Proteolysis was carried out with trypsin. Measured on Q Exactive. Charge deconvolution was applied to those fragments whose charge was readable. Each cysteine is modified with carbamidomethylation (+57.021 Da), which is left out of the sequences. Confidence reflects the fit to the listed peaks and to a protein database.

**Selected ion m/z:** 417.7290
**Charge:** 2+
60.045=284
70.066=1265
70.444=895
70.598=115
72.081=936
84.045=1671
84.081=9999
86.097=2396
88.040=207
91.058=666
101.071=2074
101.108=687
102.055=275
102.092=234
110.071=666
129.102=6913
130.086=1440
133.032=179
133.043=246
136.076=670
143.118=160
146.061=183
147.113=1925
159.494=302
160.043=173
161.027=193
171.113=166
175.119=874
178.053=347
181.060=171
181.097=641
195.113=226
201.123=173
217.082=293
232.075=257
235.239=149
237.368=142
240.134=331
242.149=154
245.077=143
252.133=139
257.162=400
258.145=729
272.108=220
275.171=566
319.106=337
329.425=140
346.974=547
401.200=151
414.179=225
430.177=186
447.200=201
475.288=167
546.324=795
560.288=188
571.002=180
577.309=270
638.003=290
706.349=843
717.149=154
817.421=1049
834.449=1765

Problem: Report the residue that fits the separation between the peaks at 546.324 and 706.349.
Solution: gap=160.025; residue=cysteine (C) with carbamidomethylation; residue mass=160.031

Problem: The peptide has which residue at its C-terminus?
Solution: Residue: lysine (K).

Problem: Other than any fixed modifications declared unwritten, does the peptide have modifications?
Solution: Negative.

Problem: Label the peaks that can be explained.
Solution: 147.113 -> y1; 275.171 -> y2; 475.288 -> y4; 546.324 -> y5; 706.349 -> y6; 447.200 -> b4; 560.288 -> b5; 129.102 -> y1-H2O; 130.086 -> y1-NH3; 257.162 -> y2-H2O; 258.145 -> y2-NH3; 272.108 -> b2-NH3; 430.177 -> b4-NH3; 101.108 -> a1; 834.449 -> p; 319.106 -> int CAS; 60.045 -> imm(S); 84.045 -> imm(Q-NH3); 84.081 -> imm(K-NH3); 86.097 -> imm(L/I); 101.071 -> imm(Q); 133.043 -> imm(C(cam))

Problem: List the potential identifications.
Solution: {"KCASLQK": "99%"}

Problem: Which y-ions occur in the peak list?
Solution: y1, y2, y4, y5 and y6.

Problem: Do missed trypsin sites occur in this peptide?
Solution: Uncut after K1; total 1.